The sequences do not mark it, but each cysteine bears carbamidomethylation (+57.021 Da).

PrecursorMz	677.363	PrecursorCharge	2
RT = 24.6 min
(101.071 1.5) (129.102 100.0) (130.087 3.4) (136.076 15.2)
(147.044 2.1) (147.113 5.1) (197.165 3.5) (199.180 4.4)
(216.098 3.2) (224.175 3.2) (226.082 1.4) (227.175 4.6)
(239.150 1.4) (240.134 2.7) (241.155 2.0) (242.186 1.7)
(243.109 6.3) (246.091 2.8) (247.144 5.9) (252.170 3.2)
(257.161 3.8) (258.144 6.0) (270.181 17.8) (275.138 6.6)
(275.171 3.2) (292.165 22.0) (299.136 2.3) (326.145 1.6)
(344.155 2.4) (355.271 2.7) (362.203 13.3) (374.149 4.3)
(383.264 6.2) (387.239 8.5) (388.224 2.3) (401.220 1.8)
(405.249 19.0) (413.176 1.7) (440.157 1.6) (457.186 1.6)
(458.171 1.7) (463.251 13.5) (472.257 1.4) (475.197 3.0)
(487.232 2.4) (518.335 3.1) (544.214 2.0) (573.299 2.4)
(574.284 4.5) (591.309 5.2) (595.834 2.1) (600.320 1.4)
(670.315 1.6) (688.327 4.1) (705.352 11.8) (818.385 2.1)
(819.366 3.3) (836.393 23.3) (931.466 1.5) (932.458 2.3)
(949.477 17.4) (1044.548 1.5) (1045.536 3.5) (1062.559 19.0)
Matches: {"YKLIMNQTSQK": "99%"}
Mods: none; Formula: C59H100N16O18S; Share of listed intensity explained: 85%; Backbone bonds with an ion: 10 of 10; Stretches of unproven order: none
Assigned peaks: imm Q (101.071) | y1-H2O (129.102) | y1-NH3 (130.087) | imm Y (136.076) | y1 (147.113) | int LI-CO (199.180) | int SQ (216.098) | int LI (227.175) | int KL (242.186) | int NQ (243.109) | int MN (246.091) | y2-H2O (257.161) | y2-NH3 (258.144) | b2-NH3 (275.138) | y2 (275.171) | b2 (292.165) | int NQT-H2O (326.145) | int NQT (344.155) | int KLI (355.271) | y3 (362.203) | int MNQ (374.149) | b3-H2O (387.239) | b3-NH3 (388.224) | b3 (405.249) | y4 (463.251) | int LIMN (472.257) | int MNQT (475.197) | int IMNQ (487.232) | b4 (518.335) | y5-H2O (573.299) | y5-NH3 (574.284) | y5 (591.309) | y10++ (595.834) | y6-NH3 (688.327) | y6 (705.352) | y7-H2O (818.385) | y7-NH3 (819.366) | y7 (836.393) | y8-H2O (931.466) | y8-NH3 (932.458) | y8 (949.477) | y9-H2O (1044.548) | y9-NH3 (1045.536) | y9 (1062.559)

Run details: Sample details: run type: standard. These are HCD spectra. The peptides are synthetic standards.